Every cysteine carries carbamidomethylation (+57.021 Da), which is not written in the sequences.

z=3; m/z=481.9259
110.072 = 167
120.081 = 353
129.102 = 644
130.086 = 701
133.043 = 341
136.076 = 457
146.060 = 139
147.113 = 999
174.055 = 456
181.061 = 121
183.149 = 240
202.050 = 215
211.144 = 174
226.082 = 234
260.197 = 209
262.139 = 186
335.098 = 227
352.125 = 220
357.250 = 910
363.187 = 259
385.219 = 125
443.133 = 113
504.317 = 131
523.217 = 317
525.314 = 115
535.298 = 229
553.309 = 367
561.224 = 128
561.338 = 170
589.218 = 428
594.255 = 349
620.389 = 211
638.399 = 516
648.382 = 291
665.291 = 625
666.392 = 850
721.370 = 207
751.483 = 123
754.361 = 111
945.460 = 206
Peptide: EVRPALIAACTDK
Probability correct: 99%
Other possibilities: nothing close
Modified residues: only the fixed ones | Elemental formula: C61H106N18O20S | Theoretical neutral mass: 1442.7551 Da | Matched intensity: 54% | Cleavages seen: 9 of 12 | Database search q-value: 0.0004 | Protein match: Interferon-related developmental regulator 1 isoform X1 (LOC118280524, A0A2H1V9B4) | Protein positions: 231-243 | Observed mass: 1442.756 Da | Residues the ladder does not order: E1-R3, P4-A5
Marked peaks: 129.102 (y_1-18), 130.086 (y_1-17), 133.043 (imm(C(cam))), 147.113 (y_1), 262.139 (y_2), 363.187 (y_3), 385.219 (b_3), 523.217 (y_4), 525.314 (a_5), 535.298 (b_5-18), 553.309 (b_5), 594.255 (y_5), 638.399 (a_6), 648.382 (b_6-18), 665.291 (y_6), 666.392 (b_6)

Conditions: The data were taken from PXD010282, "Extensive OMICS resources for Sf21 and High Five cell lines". The study covers Spodoptera frugiperda and Trichoplusia ni. Sample conditions: strain: Sf21; material: cells; extract: tryptic peptides, high pH reversed-phase prefractionated; method: MaxQuant Andromeda peak list, HCD FTMS. The protein sample was treated with trypsin for digestion. The peak lists were processed by MaxQuant, which moves fragments of known charge to their 1+ m/z.